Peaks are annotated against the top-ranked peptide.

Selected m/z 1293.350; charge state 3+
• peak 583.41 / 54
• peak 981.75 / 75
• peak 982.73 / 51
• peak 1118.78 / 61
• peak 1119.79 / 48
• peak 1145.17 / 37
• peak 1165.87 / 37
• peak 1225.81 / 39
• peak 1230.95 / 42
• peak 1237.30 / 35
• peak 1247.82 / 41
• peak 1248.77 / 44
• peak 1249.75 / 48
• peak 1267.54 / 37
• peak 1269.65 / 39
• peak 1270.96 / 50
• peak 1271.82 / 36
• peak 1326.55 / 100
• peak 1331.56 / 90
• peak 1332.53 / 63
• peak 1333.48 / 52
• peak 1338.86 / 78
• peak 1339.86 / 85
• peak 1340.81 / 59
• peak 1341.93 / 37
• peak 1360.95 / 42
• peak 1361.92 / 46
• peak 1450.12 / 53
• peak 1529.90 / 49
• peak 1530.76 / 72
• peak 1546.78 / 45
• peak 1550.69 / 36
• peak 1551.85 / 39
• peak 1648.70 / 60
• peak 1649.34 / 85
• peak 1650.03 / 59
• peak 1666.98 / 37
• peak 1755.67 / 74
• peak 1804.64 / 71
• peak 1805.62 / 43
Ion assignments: 583.41 is y5, 981.75 is y9, 1118.78 is y10, 1247.82 is y11, 1360.95 is y12, 1270.96 is y22(2+), 1755.67 is y30(2+), 1225.81 is b10, 1338.86 is b11, 1648.70 is b28(2+), 982.73 is y9 isotope, 1119.79 is y10 isotope
Interpretation: RVIEQTLQEQLPDDFQTAEYLLEHGLLDLVVPR
How sure: probable, 90%
Modified residues: none | Formula: C174H277N45O55 | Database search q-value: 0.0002 | Protein match: CoA carboxyltransferase N-terminal domain-containing protein (CHLRE_12g484000v5, A0A2K3D1L8) | Residues: 277-309

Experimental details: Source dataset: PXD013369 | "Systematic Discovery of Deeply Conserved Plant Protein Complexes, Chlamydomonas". This one is from Chlamydomonas reinhardtii. The sample: run type: fraction series; strain: UTEX 2337 (cell wall-less); material: whole cells; extract: nuclear extract (CelLytic PN kit); method: size exclusion fractionation (BioSep-SEC-s4000), Orbitrap Fusion; fraction: 27. The peptides come from proteins digested with trypsin. Expect fragment mass errors of up to 0.5 m/z.